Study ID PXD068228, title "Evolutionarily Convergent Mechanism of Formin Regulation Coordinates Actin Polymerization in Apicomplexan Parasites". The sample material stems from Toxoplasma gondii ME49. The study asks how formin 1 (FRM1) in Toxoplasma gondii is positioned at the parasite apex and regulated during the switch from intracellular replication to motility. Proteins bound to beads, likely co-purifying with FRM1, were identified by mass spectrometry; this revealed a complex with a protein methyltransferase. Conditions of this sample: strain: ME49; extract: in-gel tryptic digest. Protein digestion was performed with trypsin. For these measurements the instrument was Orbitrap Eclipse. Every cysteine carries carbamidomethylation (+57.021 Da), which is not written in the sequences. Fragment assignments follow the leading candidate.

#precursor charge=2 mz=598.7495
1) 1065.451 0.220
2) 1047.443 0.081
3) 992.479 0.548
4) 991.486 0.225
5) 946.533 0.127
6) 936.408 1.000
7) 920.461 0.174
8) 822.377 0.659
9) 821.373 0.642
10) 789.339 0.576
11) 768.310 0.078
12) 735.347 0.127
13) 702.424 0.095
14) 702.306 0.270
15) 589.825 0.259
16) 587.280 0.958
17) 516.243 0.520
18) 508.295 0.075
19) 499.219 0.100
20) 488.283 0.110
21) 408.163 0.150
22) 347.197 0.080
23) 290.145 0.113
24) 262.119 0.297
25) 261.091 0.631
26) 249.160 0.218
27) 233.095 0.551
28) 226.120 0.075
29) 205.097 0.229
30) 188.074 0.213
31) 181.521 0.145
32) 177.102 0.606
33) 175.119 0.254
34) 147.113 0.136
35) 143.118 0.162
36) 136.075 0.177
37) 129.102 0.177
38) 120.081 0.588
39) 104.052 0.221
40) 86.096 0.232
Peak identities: 175.119 (y1+ +R); 290.145 (y2+ +D); 516.243 (y4+ +PE); 587.280 (y5+ +A); 702.306 (y6+ +D); 789.339 (y7+ +S); 936.408 (y8+ +F); 1065.451 (y9+ +E); 261.091 (b2+ +ME); 408.163 (b3+ +F); 499.219 (y4-NH3+); 1047.443 (y9-H2O+); 233.095 (a2+); 104.052 (imm M); 120.081 (imm F)
Likeliest peptide: MEFSDAPEDR (confidence 0.99)
PTMs: none
Backbone bonds with an ion: 8 of 9
Source protein: HotDog ACOT-type domain-containing protein (TGME49_265360, S8EZA3)
Position in protein: 225-234